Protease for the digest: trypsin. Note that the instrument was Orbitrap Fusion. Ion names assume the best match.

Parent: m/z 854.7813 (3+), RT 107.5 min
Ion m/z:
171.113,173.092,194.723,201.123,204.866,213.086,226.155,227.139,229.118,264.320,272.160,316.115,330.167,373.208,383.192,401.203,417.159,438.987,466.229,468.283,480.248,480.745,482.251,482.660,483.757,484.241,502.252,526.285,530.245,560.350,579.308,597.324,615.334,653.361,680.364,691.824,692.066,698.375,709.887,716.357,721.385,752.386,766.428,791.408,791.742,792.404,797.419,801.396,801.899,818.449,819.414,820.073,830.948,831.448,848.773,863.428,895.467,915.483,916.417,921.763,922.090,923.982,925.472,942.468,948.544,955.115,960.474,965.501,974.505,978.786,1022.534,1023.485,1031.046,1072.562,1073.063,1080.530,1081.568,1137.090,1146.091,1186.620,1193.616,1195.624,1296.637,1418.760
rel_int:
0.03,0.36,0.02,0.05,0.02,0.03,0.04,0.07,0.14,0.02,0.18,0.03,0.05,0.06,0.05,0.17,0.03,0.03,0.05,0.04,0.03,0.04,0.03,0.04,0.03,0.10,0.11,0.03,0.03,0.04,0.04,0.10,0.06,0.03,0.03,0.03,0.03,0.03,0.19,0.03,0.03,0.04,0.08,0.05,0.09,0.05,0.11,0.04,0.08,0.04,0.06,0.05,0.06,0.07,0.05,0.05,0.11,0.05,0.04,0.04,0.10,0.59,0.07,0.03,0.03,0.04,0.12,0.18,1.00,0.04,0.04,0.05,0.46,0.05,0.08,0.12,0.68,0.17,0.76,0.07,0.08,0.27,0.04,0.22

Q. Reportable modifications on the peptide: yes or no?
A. The answer is no.

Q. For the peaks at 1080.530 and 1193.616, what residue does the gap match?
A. Spacing 113.086 -> leucine or isoleucine (L/I), residue mass 113.084.

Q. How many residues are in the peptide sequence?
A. 23 residues in total.

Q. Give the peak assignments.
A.
560.350	y5
965.501	y8 +FEE
1080.530	y9 +D
1193.616	y10 +L
1418.760	y12 +PK
709.887	y12^2
766.428	y13^2 +L
830.948	y14^2 +E
895.467	y15^2 +E
923.982	y16^2 +G
974.505	y17^2 +T
1031.046	y18^2 +L
1081.568	y19^2 +T
1146.091	y20^2 +E
1195.624	y21^2 +V
797.419	y21^3
173.092	b2 +TA
272.160	b3 +V
401.203	b4 +E
502.252	b5 +T
615.334	b6 +L
1022.534	y18-NH3^2
1072.562	y19-H2O^2
1073.063	y19-NH3^2
1137.090	y20-H2O^2
1186.620	y21-H2O^2
383.192	b4-H2O
484.241	b5-H2O
597.324	b6-H2O
698.375	b7-H2O
373.208	a4
848.773	parent-H2O^3
171.113	internal AV
201.123	internal VE-CO
226.155	internal PK
229.118	internal VE
316.115	internal GEE
330.167	internal VET
417.159	internal TGEE
468.283	internal ELPK
831.448	y14^2 iso1

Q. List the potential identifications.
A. TAVETLTGEELPKLDFEEVRGTK
Posterior probability: 99%